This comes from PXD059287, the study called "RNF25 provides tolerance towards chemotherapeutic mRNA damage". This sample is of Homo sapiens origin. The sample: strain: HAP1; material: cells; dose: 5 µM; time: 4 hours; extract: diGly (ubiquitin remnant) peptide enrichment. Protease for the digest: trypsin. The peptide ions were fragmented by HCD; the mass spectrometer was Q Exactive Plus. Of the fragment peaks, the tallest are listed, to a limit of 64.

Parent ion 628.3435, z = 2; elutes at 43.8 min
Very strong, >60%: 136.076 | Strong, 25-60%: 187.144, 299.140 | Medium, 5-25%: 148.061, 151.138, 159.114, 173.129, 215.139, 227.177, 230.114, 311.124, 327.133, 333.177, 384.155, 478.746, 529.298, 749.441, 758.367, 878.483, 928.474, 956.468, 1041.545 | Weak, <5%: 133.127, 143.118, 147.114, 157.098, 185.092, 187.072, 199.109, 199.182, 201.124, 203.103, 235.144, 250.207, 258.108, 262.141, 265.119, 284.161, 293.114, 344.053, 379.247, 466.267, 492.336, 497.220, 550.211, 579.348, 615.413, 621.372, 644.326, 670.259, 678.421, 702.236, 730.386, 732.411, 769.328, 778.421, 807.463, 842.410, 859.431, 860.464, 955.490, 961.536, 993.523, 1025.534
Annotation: y1-H2O (133.13); immonium Y (136.08); y1 (151.14); a2 (187.14); b2 (215.14); internal EQ-CO (230.11); y2 (250.21); internal EQ (258.11); internal YE-CO (265.12); internal YE (293.11); y3 (379.25); y4 (492.34); y5 (621.37); y6-NH3 (732.41); y6 (749.44); b7-H2O (859.43); y7-H2O (860.46); y7 (878.48); y8 (1041.55)
ID: TLYEQEIEVK(+4)
Match probability: 99%
PTMs: a SILAC label on K10 | Calculated monoisotopic mass: 1254.6645 Da | Precursor error: +6.3 ppm | Matched intensity: 52% | Bonds covered: 8 of 9 | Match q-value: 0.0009 | Source protein: Procollagen galactosyltransferase 2 (COLGALT2, Q8IYK4) | Position in protein: 362-371 | Measured neutral mass: 1254.672 Da